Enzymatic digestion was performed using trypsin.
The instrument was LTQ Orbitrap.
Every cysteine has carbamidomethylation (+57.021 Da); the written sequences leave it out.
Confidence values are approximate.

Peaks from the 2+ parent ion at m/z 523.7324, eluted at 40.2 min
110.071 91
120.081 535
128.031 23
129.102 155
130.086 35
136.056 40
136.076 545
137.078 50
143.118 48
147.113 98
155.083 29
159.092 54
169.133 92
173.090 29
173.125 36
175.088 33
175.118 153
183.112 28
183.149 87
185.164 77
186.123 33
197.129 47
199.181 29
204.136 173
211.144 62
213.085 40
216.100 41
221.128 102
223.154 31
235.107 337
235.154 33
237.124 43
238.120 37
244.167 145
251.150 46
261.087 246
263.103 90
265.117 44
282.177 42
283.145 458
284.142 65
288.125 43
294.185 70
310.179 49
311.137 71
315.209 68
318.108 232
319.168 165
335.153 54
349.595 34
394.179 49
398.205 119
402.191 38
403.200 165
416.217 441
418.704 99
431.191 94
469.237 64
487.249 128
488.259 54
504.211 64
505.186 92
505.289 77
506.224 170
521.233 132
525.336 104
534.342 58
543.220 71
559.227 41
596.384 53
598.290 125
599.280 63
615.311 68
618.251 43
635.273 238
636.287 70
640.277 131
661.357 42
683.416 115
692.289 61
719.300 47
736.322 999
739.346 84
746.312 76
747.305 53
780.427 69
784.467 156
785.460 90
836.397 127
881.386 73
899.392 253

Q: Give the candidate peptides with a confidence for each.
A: FYTNWCR
Confidence in the match: 99%

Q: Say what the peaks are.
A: y1 175.118, y2 335.153, y3 521.233, y4 635.273, y5 736.322, y6 899.392, b2 311.137, y3-NH3 504.211, y4-NH3 618.251, y5-NH3 719.300, y6-H2O 881.386, b3-H2O 394.179, a2 283.145, F immonium 120.081, Y immonium 136.076, W immonium 159.092, Y immonium isotope 137.078